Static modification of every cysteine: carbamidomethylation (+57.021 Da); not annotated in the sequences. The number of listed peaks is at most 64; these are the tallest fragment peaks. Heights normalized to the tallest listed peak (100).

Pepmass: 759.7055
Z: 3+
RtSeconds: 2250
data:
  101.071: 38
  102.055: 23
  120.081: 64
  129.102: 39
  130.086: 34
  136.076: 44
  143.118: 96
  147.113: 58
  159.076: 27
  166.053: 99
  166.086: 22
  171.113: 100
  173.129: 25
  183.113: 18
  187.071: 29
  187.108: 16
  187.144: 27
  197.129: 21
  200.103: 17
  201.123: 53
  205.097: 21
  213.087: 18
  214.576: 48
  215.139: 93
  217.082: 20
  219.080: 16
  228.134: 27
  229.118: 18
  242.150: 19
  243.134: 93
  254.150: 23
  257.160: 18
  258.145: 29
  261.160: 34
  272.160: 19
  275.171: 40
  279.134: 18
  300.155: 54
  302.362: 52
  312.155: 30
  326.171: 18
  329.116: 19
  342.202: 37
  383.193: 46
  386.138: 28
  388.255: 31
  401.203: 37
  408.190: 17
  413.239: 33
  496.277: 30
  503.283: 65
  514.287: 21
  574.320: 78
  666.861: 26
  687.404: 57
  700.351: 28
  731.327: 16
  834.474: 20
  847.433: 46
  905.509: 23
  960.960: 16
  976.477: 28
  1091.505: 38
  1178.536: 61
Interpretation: AVETLGELSAQSDECIADIQK
Probability correct: 99%
Other candidates: none close
PTMs: only the fixed ones; Elemental formula: C94H157N25O38S; Precursor mass error: +4.6 ppm; Intensity explained: 67%; Bond coverage: 15 of 20; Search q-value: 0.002
Identified fragments: 101.07 -> imm. Q, 102.06 -> imm. E, 129.10 -> y1-H2O+, 130.09 -> y1-NH3+, 143.12 -> a2+, 147.11 -> y1+, 159.08 -> int SA, 171.11 -> b2+, 173.13 -> int LS-CO, 183.11 -> int LS-H2O, 187.07 -> int GE, 187.14 -> int TL-CO, 197.13 -> int TL-H2O, 200.10 -> int AQ, 201.12 -> int LS, 215.14 -> int TL, 229.12 -> int VE, 242.15 -> int IQ, 243.13 -> int EL, 257.16 -> y2-H2O+, 258.15 -> y2-NH3+, 272.16 -> a3+, 275.17 -> y2+, 300.16 -> b3+, 383.19 -> b4-H2O+, 388.26 -> y3+, 401.20 -> b4+, 413.24 -> int LGEL, 496.28 -> b5-H2O+, 503.28 -> y4+, 514.29 -> b5+, 574.32 -> y5+, 687.40 -> y6+, 700.35 -> b7+, 847.43 -> y7+, 976.48 -> y8+, 1091.51 -> y9+, 1178.54 -> y10+

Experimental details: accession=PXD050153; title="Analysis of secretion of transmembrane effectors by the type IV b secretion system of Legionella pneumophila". The material is from Legionella pneumophila. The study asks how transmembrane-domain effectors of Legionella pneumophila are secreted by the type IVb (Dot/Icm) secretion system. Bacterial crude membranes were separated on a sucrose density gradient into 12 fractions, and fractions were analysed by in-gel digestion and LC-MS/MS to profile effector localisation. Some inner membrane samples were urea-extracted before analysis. Protease used: trypsin. Precursors were fragmented using HCD; instrument: Q Exactive.